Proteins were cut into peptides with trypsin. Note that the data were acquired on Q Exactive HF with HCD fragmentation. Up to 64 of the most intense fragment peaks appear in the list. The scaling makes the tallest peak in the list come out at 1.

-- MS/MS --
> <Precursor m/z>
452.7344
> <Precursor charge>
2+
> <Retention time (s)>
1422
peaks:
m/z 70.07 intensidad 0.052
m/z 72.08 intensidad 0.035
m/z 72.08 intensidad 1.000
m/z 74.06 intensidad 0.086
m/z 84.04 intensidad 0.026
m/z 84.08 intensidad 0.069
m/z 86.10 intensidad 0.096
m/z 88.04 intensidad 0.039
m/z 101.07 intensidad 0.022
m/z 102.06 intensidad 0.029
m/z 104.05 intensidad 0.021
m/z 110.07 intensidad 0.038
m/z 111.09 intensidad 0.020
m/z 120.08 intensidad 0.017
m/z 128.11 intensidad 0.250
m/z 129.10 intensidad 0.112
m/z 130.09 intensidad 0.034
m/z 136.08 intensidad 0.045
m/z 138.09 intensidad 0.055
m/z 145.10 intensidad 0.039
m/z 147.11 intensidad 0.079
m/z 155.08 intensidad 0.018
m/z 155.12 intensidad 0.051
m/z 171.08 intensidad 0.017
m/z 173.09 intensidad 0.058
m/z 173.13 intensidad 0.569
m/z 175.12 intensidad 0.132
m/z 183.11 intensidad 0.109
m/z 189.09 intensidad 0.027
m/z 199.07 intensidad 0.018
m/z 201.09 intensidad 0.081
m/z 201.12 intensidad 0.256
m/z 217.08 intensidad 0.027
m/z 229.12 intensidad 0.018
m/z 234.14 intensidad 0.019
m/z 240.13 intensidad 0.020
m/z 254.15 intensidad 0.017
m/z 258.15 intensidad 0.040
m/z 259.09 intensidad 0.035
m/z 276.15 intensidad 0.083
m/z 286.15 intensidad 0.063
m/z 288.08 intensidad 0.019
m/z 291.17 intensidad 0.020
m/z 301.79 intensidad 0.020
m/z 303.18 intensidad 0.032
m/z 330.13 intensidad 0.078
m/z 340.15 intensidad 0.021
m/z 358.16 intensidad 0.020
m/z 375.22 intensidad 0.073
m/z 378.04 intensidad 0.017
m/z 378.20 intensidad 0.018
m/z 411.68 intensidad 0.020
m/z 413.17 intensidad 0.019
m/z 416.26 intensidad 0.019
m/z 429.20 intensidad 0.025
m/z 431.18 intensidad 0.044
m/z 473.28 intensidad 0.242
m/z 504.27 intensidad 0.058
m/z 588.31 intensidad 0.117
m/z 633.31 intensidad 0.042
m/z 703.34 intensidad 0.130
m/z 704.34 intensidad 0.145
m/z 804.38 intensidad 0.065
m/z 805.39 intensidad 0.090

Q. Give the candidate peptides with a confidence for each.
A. VTAEEVEK
Confidence in the match: secure, 99%

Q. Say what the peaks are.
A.
immonium V	72.08
immonium T	74.06
immonium E-H2O	84.04
immonium K-NH3	84.08
immonium E	102.06
y(1)-H2O	129.10
y(1)-NH3	130.09
internal TA-CO	145.10
y(1)	147.11
internal TA-H2O	155.08
internal TA	173.09
a(2)	173.13
b(2)-H2O	183.11
internal AE	201.09
b(2)	201.12
internal EV	229.12
b(3)-H2O	254.15
y(2)-H2O	258.15
internal EE	259.09
y(2)	276.15
internal AEE	330.13
y(3)	375.22
internal AEEV	429.20
internal TAEE	431.18
y(4)	504.27
y(5)	633.31
y(6)	704.34
y(7)	805.39

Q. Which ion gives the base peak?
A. You are looking at immonium V at m/z 72.08, which corresponds to the immonium ion of valine.